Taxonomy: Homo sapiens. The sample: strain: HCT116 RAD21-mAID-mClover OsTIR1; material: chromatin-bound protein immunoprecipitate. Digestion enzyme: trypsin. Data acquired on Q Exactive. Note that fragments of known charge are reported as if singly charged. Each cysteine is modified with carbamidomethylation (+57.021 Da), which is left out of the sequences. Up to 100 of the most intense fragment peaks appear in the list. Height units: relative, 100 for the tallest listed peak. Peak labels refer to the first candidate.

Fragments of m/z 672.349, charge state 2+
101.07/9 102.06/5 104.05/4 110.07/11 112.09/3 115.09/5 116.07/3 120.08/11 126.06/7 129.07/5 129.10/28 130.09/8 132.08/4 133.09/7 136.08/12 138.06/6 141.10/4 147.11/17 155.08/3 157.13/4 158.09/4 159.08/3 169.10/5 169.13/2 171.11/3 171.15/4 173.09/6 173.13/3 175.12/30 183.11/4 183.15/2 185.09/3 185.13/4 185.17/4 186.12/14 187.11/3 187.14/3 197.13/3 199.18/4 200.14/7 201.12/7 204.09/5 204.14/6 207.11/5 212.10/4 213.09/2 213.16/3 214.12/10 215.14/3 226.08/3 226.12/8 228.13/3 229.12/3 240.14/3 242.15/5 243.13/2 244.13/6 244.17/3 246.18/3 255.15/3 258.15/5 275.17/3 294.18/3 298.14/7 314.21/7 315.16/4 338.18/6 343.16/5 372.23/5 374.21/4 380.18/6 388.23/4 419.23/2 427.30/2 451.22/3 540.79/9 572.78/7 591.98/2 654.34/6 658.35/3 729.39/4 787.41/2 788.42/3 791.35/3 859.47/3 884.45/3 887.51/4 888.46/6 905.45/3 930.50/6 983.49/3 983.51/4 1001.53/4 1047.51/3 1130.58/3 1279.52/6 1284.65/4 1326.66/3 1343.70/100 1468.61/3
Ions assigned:
175.12: y1
658.35: y6
787.41: y7
888.46: y8
1001.53: y9
1130.58: y10
214.12: b2
343.16: b3
158.09: y1-NH3
186.12: a2
315.16: a3
1343.70: precursor
101.07: Imm-Q
102.06: Imm-E
112.09: Imm-R-NH3
Call: NVEITEQLANGR (0.90)
Calculated monoisotopic mass: 1342.6841 Da
Share of listed intensity explained: 33%
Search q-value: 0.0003
Protein match: ATPase family AAA domain-containing protein 2 (ATAD2, Q6PL18)
Position in protein: 92-103
Organism: Homo sapiens
Order not shown by the fragments: N1-V2, Q7-G11